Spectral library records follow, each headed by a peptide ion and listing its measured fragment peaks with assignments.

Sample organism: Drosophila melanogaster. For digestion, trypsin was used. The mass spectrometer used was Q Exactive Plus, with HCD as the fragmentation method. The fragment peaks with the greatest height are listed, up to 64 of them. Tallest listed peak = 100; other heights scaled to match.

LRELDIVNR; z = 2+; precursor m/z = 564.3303
84.045	18 [immonium E-H2O]
84.081	59
86.097	100 [immonium L/I]
87.056	16 [immonium N]
97.169	16
101.071	12
102.055	17 [immonium E]
110.072	35
112.087	11 [immonium R-NH3]
120.081	45
129.066	8
129.103	75
130.086	15
136.076	45
143.118	16
146.060	8
147.113	27
157.134	9
171.113	15
173.129	12
175.119	47 [y1]
180.102	14
185.165	14
201.123	11
209.093	8
209.103	7
215.139	7
233.129	19
251.150	6
253.166	14 [b2-NH3]
259.619	6
261.126	6
272.136	10 [y2-NH3]
316.138	8
402.213	6
403.183	6
499.277	14 [y8-NH3++]
501.315	36 [y4]
506.765	11
531.766	6
550.226	6
550.335	10
555.325	7 [prec-H2O++]
555.818	15 [prec-NH3++]
607.306	6
627.346	26 [b5]
631.313	8
637.423	6
642.878	9
649.898	6
652.329	6
659.768	7
660.340	6
663.312	7
680.386	8
706.094	8
715.929	7
740.432	7 [b6]
791.367	9
808.397	7
839.502	9 [b7]
858.469	16 [y7]
893.491	6
953.537	8 [b8]
Match confidence: very strong

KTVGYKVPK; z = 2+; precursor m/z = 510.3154
72.082	15 [immonium V]
74.061	7 [immonium T]
84.045	12
84.081	65 [immonium K-NH3]
86.097	38
87.056	6
88.962	5
90.868	5
97.168	8
97.171	11
101.108	5 [a1]
110.072	15
111.283	5
115.450	6
115.541	6
128.094	5
129.102	100 [y1-H2O]
130.086	13 [y1-NH3]
130.427	6
136.076	12 [immonium Y]
147.113	25 [y1]
173.129	6
175.119	21
184.108	5
185.128	5
187.144	18
197.310	5
209.092	6
218.150	8
226.119	18
226.155	10 [y2-H2O]
239.113	7
244.129	13
244.166	35 [y2]
295.183	5
297.156	5
315.166	6
320.604	5
331.704	11
411.490	7
468.908	6
471.451	5
478.241	9
497.289	12
500.780	5
501.311	13 [prec-H2O++]
501.807	15 [prec-NH3++]
503.284	5
540.676	6
547.281	5
560.105	6
653.324	9
662.400	7
691.415	9 [y6]
703.399	10
722.171	5
744.566	8
774.436	22
776.468	9 [b7]
790.482	7 [y7]
802.151	6
805.366	14
891.528	11 [y8]
1055.383	6
Match confidence: very strong

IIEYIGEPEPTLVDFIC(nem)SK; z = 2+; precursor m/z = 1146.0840
163.748	5
163.859	4
175.119	4
199.181	17 [a2]
227.103	5 [internal EP]
227.176	25 [b2]
234.145	3 [y2]
243.134	6 [internal IE]
249.160	7 [internal YI-CO]
265.118	5 [internal EY-CO]
277.155	7 [internal YI]
293.113	11 [internal EY]
294.181	3
300.156	8 [internal IGE]
356.218	37 [b3]
388.187	5 [internal IEY-H2O]
390.239	3
406.198	21 [internal IEY]
413.240	5
445.208	3
462.202	13 [y3]
463.221	7 [internal EYIG]
474.259	4
491.287	13 [a4]
519.282	40 [b4]
526.288	3 [internal PTLVD]
542.284	3
548.310	4
574.250	4
575.289	5 [y4]
576.304	8
592.261	9
604.371	4 [a5]
632.367	6 [b5]
637.356	5 [internal PEPTLV]
677.350	3
687.337	3
689.387	5 [b6]
705.346	17
722.355	11 [y5]
737.367	3 [y12++]
752.382	5
767.363	3
790.437	3 [a7]
818.429	8 [b7]
837.381	17 [y6]
899.451	4
936.445	6 [y7]
1012.536	4
1049.531	4 [y8]
1137.095	4
1166.569	4
1198.600	3
1247.635	25 [y10]
1376.682	3 [y11]
1382.731	3
1417.236	11
1455.722	4 [y12-H2O]
1473.731	100 [y12]
1584.758	4 [y13-H2O]
1602.770	6 [y13]
1659.795	51 [y14]
1772.877	11 [y15]
1935.927	3 [y16]
Match confidence: very strong

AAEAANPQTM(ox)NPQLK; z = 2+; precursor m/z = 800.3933
115.087	8 [a2]
117.759	6
129.102	14 [y1-H2O]
143.082	23 [b2]
144.877	6
147.113	7 [y1]
151.649	6
168.734	6
188.165	6
195.113	6
201.087	8 [internal AE]
210.932	6
219.614	6
244.166	9
272.124	23 [b3]
293.632	7
295.051	7
311.135	8
343.161	20 [b4]
370.021	7
414.198	18 [b5]
465.209	15
485.309	14 [y4]
510.236	6 [b6-H2O]
511.216	12 [b6-NH3]
528.241	9 [b6]
536.777	21 [y9++]
601.293	14
643.276	8
689.650	10
689.701	12
691.589	7
692.967	10
700.361	14
744.160	9
750.886	32
771.438	33
790.859	15
999.259	7
1008.546	27 [y9-CH4SO]
1025.708	8
1072.545	100 [y9]
1186.585	24 [y10]
Match confidence: very strong

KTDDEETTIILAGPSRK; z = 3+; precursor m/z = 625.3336
129.102	35 [y1-H2O]
130.086	6 [y1-NH3]
136.076	9
147.113	7 [y1]
175.119	18
185.129	5 [internal LA]
199.180	8 [internal II-CO]
212.103	5
225.043	5
227.176	7 [internal II]
229.082	6
239.095	14
272.664	10 [y5++]
295.104	5
296.105	6
308.183	18 [y6++]
364.725	18 [y7++]
369.123	6
370.124	7
416.226	6
421.267	11 [y8++]
440.143	5
442.686	14
451.691	24 [b8-H2O++]
456.173	7
487.262	8
487.299	26 [y4]
503.242	6
508.233	25 [b9-H2O++]
517.239	8 [b9++]
544.321	86 [y5]
568.321	24
570.206	6
573.781	11 [b10++]
593.763	5
594.262	8
602.767	17
603.269	20
615.357	100 [y6]
619.663	12 [prec-NH3+++]
638.313	8
650.364	5
665.293	8
691.401	6
728.442	66 [y7]
765.398	5
770.276	10
776.425	7
777.429	13
778.378	10
819.340	6 [b7]
822.931	5 [y15++]
823.428	6 [y15++ M+1]
828.474	5
841.525	36 [y8]
849.414	8
873.451	15 [y16++]
902.370	22 [b8-H2O]
920.383	38 [b8]
956.530	6
1015.450	11 [b9-H2O]
1033.469	64 [b9]
1146.553	37 [b10]
1259.635	6 [b11]
Match confidence: very strong